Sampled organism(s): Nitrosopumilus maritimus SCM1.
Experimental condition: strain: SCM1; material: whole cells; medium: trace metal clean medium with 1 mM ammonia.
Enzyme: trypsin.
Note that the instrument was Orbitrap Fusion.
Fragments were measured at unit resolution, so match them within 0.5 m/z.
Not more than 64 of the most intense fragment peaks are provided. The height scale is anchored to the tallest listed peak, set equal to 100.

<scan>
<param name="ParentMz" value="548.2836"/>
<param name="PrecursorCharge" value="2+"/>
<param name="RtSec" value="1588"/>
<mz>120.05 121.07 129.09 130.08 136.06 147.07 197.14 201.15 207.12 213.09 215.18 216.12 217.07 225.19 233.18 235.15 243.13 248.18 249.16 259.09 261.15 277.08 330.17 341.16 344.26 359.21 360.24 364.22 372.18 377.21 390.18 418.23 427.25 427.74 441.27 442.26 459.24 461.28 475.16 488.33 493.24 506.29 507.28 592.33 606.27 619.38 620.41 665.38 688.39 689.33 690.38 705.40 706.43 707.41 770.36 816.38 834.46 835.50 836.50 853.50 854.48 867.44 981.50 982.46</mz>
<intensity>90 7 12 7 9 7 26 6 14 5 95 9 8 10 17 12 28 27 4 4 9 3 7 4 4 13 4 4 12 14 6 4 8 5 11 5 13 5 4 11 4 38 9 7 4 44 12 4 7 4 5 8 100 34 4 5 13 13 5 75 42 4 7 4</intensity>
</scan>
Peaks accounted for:
- y(1), 147.07
- y(2), 248.18
- y(3), 377.21
- y(4), 506.29
- y(5), 619.38
- y(6), 706.43
- y(7), 853.50
- y(7)^2, 427.25
- b(2), 243.13
- b(3), 390.18
- y(1)-H2O, 129.09
- y(3)-H2O, 359.21
- y(4)-H2O, 488.33
- y(6)-H2O, 688.39
- y(7)-H2O, 835.50
- b(2)-H2O, 225.19
- b(3)-H2O, 372.18
- b(4)-H2O, 459.24
- a(2), 215.18
- immonium F, 120.05
- y(4)+i, 507.28
- y(5)+i, 620.41
- y(6)+i, 707.41
- y(7)+i, 854.48
Peptide matches: {"ELFSLEETK": 0.99}
Modified residues: none | Molecular formula: C49H78N10O18 | Cleavages seen: 7 of 8 | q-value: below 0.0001 | Taxon: Nitrosopumilus maritimus | Precursor neutral mass: 1094.553 Da